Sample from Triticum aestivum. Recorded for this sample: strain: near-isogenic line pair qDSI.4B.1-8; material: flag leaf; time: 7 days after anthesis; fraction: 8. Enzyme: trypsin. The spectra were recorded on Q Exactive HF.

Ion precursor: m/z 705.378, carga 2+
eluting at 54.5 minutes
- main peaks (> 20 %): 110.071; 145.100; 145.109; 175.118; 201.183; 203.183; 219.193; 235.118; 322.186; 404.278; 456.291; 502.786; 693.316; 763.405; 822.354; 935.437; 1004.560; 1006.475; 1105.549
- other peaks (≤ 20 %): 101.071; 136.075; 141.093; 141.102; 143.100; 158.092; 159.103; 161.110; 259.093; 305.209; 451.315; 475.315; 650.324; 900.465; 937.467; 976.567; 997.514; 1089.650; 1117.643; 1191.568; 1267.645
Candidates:
1) [iTRAQ8plex]-VALEAC[Methylthio]VQAR 99%
PTMs: an iTRAQ 8-plex tag on the N-terminus and methylthio (MMTS) blocking on C6
Monoisotopic mass: 1408.7473 Da
Explained intensity: 33%
Observed mass: 1408.741 Da
Peak identities: 101.071 -> immonium Q, 158.092 -> y1-NH3, 175.118 -> y1, 305.209 -> tag ion, 404.278 -> b1, 475.315 -> b2, 693.316 -> y6, 822.354 -> y7, 935.437 -> y8, 937.467 -> b6, 1006.475 -> y9